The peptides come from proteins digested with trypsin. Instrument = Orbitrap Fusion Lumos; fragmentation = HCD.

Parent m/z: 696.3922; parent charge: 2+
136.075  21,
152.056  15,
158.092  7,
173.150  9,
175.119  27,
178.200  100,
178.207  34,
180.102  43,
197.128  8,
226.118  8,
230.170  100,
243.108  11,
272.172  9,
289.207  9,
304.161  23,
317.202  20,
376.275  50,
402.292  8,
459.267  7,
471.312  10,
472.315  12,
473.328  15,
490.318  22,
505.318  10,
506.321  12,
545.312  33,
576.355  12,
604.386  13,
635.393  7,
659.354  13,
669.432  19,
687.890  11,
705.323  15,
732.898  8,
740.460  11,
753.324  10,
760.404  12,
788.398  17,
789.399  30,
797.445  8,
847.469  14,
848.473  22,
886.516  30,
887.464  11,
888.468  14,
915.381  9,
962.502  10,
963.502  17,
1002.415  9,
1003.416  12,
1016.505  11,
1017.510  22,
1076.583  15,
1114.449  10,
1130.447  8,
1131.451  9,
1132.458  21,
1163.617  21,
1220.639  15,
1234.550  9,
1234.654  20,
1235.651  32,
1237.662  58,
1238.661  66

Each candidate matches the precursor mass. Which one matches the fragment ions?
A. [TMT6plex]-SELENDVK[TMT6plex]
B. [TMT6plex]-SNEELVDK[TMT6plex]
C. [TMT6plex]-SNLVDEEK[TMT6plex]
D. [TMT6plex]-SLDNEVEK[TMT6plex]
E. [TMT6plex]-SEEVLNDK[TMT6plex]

Answer: D ([TMT6plex]-SLDNEVEK[TMT6plex]). A count of matched b and y ions gives 3 for A, 3 for B, 5 for C, 11 for D and 3 for E.

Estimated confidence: firm
Peak labels: 230.170 [cleaved tag] | 376.275 [y1] | 545.312 [b3] | 317.202 [b1] | 788.398 [b5] | 847.469 [y5] | 659.354 [b4] | 604.386 [y3] | 760.404 [a5] | 887.464 [b6] | 1016.505 [b7] | 505.318 [y2] | 962.502 [y6] | 289.207 [a1] | 402.292 [a2]